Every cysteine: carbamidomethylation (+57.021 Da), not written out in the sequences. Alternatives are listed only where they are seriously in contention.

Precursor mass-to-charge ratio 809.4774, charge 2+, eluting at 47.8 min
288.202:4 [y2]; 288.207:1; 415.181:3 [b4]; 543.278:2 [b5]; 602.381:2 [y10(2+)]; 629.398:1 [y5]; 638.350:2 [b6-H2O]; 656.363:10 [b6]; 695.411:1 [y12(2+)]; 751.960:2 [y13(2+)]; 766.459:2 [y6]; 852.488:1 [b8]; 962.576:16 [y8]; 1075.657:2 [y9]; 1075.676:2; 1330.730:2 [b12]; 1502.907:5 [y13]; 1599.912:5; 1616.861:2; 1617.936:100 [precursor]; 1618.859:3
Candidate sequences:
#1 DLGEKLPVHLIDLR	0.99
Chemical formula: C73H124N20O21
Monoisotopic mass: 1616.9250 Da
Precursor mass error: +9.4 ppm
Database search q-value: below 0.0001
Precursor neutral mass: 1616.940 Da

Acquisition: The sample was obtained from Chryseobacterium nematophagum. Conditions of this sample: material: culture supernatant (secreted proteins); time: overnight culture; extract: TCA precipitation. Digestion was done with trypsin. The peptides were measured on timsTOF HT.